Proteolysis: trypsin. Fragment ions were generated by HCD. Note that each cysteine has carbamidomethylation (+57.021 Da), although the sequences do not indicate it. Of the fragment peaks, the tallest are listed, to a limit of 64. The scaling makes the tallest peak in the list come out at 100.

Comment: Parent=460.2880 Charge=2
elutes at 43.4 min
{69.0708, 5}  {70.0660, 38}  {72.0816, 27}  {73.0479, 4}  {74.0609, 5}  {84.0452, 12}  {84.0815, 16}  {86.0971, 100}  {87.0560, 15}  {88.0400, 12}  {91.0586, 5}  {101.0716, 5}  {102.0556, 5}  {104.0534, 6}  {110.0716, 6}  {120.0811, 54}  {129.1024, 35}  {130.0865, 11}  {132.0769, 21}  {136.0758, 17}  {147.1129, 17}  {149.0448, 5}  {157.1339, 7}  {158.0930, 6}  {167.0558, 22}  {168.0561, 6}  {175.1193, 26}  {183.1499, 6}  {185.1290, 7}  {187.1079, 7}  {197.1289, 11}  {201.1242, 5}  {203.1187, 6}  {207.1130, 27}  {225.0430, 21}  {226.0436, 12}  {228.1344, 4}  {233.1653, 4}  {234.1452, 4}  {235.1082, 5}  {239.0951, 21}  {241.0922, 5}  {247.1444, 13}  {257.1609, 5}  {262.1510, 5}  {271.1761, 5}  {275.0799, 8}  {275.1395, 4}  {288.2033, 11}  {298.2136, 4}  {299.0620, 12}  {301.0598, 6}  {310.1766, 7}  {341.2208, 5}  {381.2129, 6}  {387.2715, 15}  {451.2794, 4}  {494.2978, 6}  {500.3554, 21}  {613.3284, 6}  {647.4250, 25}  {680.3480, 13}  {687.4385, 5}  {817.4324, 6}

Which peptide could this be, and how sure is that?
QLALLAYK (fairly confident)

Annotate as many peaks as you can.
147.1129: y1 | 310.1766: y2 | 381.2129: y3 | 494.2978: y4 | 129.1024: y1-18 | 130.0865: y1-17 | 101.0716: a1 | 451.2794: parent-18(2+) | 298.2136: int(LAL) | 84.0452: imm(Q-17) | 84.0815: imm(K-17) | 86.0971: imm(L/I) | 136.0758: imm(Y)

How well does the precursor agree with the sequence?
Error in ppm: +8.2 (calculated m/z 460.2842).

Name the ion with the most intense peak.
Identity of m/z 86.0971: imm(L/I) - the immonium ion of leucine or isoleucine.